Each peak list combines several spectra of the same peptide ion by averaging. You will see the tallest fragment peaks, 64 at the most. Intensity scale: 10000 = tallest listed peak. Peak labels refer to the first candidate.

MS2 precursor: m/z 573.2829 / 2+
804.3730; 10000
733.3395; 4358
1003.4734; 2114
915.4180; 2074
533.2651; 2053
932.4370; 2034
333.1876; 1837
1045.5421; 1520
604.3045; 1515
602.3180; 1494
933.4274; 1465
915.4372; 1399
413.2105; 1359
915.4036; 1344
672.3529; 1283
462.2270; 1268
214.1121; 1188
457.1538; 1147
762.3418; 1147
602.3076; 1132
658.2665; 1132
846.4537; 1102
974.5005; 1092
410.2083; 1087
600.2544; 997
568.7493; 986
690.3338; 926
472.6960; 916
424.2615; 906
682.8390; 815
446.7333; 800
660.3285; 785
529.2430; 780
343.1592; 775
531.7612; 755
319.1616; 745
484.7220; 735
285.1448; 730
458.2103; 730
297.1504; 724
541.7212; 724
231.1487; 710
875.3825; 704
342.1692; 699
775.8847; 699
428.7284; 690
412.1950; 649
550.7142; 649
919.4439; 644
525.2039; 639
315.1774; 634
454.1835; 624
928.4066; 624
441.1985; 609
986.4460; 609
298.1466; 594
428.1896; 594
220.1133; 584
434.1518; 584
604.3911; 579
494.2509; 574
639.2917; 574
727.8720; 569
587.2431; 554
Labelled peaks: 333.1876 -> y2, 462.2270 -> y3, 533.2651 -> y4, 604.3045 -> y5, 733.3395 -> y6, 804.3730 -> y7, 932.4370 -> y8, 1003.4734 -> y9, 214.1121 -> b3, 342.1692 -> b4, 413.2105 -> b5, 315.1774 -> y2-H2O, 915.4180 -> y8-NH3, 458.2103 -> y8-NH3²⁺, 986.4460 -> y9-NH3, 529.2430 -> y10-NH3²⁺, 343.1592 -> internal AEAA, 933.4274 -> y8 M+1
Sequence: AAAQAEAAEWK
Chance of being right: 99%
Backbone bonds with an ion: 8 of 10; Residues the ladder does not order: W10-K11

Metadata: Biological source: Zea mays. Fragmented by CID.